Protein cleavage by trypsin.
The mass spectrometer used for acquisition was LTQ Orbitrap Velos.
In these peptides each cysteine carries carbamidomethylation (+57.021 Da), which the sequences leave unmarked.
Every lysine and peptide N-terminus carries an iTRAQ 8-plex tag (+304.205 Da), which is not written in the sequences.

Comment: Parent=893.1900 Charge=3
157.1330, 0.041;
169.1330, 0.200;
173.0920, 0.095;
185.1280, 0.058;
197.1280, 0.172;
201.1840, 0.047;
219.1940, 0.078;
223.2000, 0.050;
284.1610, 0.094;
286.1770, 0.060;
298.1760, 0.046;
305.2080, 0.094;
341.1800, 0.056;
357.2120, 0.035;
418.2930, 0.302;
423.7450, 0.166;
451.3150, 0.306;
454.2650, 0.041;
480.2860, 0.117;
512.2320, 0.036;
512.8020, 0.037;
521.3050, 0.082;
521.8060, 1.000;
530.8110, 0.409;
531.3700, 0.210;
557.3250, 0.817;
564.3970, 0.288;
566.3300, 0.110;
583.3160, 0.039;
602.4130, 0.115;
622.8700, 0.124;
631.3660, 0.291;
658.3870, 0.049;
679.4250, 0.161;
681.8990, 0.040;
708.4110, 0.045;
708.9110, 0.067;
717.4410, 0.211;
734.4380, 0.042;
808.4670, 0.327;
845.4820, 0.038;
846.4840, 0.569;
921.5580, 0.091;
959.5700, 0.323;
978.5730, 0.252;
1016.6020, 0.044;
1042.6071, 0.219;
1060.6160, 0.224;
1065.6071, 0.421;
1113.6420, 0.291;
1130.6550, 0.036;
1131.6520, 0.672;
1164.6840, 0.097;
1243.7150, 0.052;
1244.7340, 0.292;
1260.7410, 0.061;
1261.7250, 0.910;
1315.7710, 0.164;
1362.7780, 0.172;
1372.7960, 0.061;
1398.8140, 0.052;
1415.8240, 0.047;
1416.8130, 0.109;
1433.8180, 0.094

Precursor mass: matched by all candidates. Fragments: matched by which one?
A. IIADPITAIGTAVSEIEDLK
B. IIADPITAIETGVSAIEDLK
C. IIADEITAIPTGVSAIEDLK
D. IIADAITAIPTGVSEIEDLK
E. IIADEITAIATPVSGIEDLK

IIADEITAIATPVSGIEDLK, choice E.

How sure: 0.99
Interpreted peaks: y1 451.3150, y2 564.3970, y3 679.4250, y4 808.4670, y5 921.5580, y6 978.5730, y7 1065.6071, y8 1164.6840, y9 1261.7250, y9 2+ 631.3660, y10 1362.7780, y10 2+ 681.8990, y11 1433.8180, b1 418.2930, b3 602.4130, b4 717.4410, b5 846.4840, b6 959.5700, b7 1060.6160, b8 1131.6520, b9 1244.7340, b10 1315.7710, b11 1416.8130, y9-H2O 1243.7150, y11-H2O 2+ 708.4110, b7-H2O 1042.6071, b8-H2O 1113.6420, b11-H2O 1398.8140, int. IA-CO 157.1330, int. PV-CO 169.1330, int. TA 173.0920, int. IA 185.1280, int. PV 197.1280, int. PVS 284.1610, int. ITA 286.1770, int. TPV 298.1760, int. PVSG 341.1800, int. TAIA 357.2120, int. PVSGI 454.2650, y11-H2O 2+ M+1 708.9110